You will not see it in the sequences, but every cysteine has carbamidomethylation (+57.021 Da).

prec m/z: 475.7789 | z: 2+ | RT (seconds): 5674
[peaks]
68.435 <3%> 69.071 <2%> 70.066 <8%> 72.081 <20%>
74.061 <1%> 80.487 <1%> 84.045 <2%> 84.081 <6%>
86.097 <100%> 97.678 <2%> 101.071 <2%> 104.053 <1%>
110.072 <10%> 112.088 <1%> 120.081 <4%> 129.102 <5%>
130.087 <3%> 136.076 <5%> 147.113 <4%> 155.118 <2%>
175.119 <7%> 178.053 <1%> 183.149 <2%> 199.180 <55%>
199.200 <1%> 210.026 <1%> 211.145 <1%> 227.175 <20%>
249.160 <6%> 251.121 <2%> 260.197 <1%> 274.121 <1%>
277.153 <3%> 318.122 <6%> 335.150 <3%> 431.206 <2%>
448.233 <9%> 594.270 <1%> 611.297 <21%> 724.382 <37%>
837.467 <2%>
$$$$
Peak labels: 175.119: y1 +R, 335.150: y2 +C, 448.233: y3 +I, 611.297: y4 +Y, 724.382: y5 +I, 837.467: y6 +I, 227.175: b2 +LI, 318.122: y2-NH3, 431.206: y3-NH3, 594.270: y4-NH3, 199.180: a2, 249.160: int IY-CO, 274.121: int IC, 277.153: int IY, 86.097: immonium L/I, 112.088: immonium R-NH3, 136.076: immonium Y
ID: LIIYICR
Certainty: 99%
Modifications: only the fixed ones
Theoretical neutral mass: 949.5419 Da
Mass error: +1.4 ppm
Share of listed intensity explained: 76%
Observed mass: 949.543 Da
Stretches of unproven order: none

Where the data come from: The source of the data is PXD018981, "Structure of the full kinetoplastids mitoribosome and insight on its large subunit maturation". The study's record names Leishmania tarentolae and Trypanosoma cruzi cruzi. The protease used was trypsin. The fragmentation method was HCD, and the measurements were made on Q Exactive.